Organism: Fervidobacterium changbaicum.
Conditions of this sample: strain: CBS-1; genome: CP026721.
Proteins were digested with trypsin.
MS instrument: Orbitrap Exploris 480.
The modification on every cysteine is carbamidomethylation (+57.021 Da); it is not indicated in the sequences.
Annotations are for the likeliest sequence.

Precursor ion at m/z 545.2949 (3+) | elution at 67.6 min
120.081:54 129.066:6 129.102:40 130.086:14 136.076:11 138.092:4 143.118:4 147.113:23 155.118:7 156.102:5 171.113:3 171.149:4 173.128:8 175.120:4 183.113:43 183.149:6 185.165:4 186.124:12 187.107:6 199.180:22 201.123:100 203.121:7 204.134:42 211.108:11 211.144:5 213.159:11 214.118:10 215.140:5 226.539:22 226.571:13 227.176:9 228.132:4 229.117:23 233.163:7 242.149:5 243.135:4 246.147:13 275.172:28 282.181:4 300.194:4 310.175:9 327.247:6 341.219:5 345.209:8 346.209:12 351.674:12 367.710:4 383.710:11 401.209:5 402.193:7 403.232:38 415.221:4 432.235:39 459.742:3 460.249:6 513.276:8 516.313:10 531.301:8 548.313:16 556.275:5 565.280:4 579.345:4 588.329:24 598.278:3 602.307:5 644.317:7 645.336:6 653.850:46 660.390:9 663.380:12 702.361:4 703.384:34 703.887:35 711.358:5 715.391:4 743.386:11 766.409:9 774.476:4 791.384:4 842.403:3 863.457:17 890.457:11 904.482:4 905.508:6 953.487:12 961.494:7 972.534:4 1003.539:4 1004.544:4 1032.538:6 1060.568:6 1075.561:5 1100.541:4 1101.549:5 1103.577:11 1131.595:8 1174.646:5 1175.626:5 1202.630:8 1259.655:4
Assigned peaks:
120.081,imm(F)
129.066,int(GA)
129.102,y1-H2O+
130.086,y1-NH3+
143.118,int(LG-CO)
147.113,y1+
171.113,int(LG)
186.124,y2-H2O+
187.107,y2-NH3+
201.123,a2+
204.134,y2+
211.108,b2-H2O+
215.140,int(LE-CO)
229.117,b2+
242.149,int(LGA)
243.135,int(LE)
275.172,y3+
300.194,a3+
310.175,b3-H2O+
346.209,y4+
402.193,int(MNR)
403.232,y5+
513.276,int(NRLE)
516.313,y6+
588.329,y11++
645.336,y12-NH3++
653.850,y12++
663.380,y7+
703.384,y13++
703.887,y13++ M+1
711.358,b6-H2O+
905.508,y9+
953.487,b8-H2O+
1101.549,b9-NH3+
Interpretation: EVVMNRLEFLGAAGK
Chance of being right: 99%
Could also be: none close
Mods: none
Molecular formula: C72H120N20O21S
Explained intensity: 55%
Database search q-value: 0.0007
Organism: Fervidobacterium changbaicum
Precursor neutral mass: 1632.863 Da